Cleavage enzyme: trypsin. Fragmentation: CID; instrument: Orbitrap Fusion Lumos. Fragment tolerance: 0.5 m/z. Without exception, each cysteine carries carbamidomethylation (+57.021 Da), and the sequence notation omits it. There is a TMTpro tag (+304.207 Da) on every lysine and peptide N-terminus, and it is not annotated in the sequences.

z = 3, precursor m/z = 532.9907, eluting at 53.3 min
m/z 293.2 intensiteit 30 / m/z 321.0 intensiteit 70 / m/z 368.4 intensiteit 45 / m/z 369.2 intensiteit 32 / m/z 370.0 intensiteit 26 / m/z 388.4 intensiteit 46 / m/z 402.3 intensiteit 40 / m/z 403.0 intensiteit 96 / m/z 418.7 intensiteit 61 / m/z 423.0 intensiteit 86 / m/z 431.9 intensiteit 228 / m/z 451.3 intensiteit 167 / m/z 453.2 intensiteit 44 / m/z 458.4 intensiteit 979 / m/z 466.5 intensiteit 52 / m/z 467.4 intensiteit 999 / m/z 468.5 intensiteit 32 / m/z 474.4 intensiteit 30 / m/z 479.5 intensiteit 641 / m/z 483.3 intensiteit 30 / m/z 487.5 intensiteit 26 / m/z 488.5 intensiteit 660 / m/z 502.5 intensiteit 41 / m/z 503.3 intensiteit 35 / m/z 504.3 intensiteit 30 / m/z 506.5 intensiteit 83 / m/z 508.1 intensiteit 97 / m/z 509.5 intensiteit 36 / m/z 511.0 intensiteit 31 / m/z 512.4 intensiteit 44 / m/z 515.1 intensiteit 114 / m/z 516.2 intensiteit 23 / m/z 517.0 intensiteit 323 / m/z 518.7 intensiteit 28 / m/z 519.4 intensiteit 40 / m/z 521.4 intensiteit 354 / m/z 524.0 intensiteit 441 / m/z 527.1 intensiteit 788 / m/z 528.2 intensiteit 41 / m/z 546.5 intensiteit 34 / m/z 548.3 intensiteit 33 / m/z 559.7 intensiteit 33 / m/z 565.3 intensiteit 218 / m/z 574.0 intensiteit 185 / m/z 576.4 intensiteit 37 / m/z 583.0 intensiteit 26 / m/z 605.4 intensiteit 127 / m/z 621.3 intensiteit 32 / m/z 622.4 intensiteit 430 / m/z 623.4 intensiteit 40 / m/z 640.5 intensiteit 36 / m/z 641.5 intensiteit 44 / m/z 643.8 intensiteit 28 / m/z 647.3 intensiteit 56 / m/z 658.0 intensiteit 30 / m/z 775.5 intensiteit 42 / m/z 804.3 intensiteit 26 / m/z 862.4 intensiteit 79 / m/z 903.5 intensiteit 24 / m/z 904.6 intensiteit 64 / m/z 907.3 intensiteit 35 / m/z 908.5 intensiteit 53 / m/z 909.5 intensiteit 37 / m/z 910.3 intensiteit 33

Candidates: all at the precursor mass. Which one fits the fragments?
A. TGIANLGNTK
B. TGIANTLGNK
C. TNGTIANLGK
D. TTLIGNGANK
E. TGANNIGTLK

B.

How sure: 0.99
Peak assignments:
418.7 y5++
431.9 b6++
451.3 y1+
479.5 b7-H2O++
488.5 b7++
517.0 b8++
527.1 prec-H2O+++
565.3 y2+
574.0 b9++
576.4 b3+
605.4 y3-NH3+
622.4 y3+
623.4 y3+ M+1
647.3 b4+
862.4 b6+